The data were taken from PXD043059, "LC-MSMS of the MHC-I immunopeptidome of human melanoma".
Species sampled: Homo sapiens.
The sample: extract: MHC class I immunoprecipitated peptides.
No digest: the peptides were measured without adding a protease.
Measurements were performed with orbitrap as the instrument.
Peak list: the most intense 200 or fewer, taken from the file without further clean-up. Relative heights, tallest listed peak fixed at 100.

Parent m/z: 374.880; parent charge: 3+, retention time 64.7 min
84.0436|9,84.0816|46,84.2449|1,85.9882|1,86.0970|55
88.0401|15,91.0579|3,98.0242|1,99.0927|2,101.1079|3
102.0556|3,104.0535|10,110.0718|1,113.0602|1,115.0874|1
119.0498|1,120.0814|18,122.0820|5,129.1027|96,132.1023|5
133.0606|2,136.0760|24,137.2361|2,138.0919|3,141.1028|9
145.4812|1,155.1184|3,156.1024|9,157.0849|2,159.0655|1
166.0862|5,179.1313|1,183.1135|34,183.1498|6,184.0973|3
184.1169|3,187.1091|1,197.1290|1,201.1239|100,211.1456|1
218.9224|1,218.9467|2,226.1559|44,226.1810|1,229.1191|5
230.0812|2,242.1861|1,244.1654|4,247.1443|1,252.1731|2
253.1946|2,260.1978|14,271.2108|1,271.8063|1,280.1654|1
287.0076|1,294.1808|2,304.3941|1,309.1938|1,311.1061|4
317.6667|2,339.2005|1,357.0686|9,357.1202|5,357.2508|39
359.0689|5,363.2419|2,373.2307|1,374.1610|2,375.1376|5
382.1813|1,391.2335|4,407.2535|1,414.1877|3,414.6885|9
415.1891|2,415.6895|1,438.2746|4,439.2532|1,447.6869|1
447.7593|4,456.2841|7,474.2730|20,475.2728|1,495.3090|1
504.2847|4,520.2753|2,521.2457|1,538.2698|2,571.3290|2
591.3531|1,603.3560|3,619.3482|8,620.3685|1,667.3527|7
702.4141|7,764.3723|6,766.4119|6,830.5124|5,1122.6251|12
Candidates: {"DIKVYM(ox)PKL": "99%"}
Modified residues: oxidation on M6 | Chemical formula: C52H87N11O14S | Bonds covered: 7 of 8 | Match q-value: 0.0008 | Protein: Cleavage and polyadenylation specificity factor subunit 2 (CPSF2, Q9P2I0) | Protein positions: 585-593 | Organism: Homo sapiens | Measured neutral mass: 1121.618 Da | Residues the ladder does not order: D1-I2
Fragment ions: immonium K-NH3 = 84.0816, immonium L/I = 86.0970, a1 = 88.0401, immonium K = 101.1079, immonium M = 104.0535, y1 = 132.1023, immonium Y = 136.0760, y3++ = 179.1313, a2 = 201.1239, internal PK = 226.1559, b2 = 229.1191, y2-H2O = 242.1861, y2 = 260.1978, internal YM(ox) = 311.1061, b3-H2O = 339.2005, y3 = 357.2508, internal KVY = 391.2335, b4-H2O = 438.2746, b4-NH3 = 439.2532, y7++ = 447.7593, b4 = 456.2841, y4 = 504.2847, internal KVYM(ox) = 538.2698, a5 = 591.3531, y5-CH4SO = 603.3560, b5 = 619.3482, y5 = 667.3527, y6 = 766.4119, y7-CH4SO = 830.5124, precursor = 1122.6251